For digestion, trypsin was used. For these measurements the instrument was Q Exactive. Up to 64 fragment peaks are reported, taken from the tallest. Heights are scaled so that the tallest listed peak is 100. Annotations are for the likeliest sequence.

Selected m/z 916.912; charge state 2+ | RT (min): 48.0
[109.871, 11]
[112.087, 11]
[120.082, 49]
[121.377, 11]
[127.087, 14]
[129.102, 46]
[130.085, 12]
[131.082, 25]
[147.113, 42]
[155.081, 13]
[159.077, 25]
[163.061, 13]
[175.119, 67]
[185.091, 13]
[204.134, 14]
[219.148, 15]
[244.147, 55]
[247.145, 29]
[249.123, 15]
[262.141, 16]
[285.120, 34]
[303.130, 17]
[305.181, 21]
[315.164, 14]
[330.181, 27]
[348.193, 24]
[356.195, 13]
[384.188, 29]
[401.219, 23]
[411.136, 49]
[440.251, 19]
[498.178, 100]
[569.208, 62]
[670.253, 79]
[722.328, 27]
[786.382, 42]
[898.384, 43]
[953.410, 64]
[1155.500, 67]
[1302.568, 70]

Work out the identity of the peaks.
{"120.082": "imm(F)", "129.102": "y1-H2O", "130.085": "y1-NH3", "131.082": "a2", "147.113": "y1", "159.077": "b2", "204.134": "y2", "285.120": "b4-H2O", "303.130": "b4", "305.181": "y3", "315.164": "int. ASGV", "384.188": "b5-H2O", "722.328": "y7", "953.410": "y10", "1155.500": "y12", "1302.568": "y13"}

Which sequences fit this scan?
{"SASGVEFTTSGSSNTDTGK": 0.99}

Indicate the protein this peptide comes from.
Non-selective voltage-gated ion channel VDAC2 (VDAC2, A0A8V0ZPZ5), residues 86 to 104.

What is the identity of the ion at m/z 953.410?
m/z 953.410 is y10: the last 10 residues (SGSSNTDTGK), charge 1+.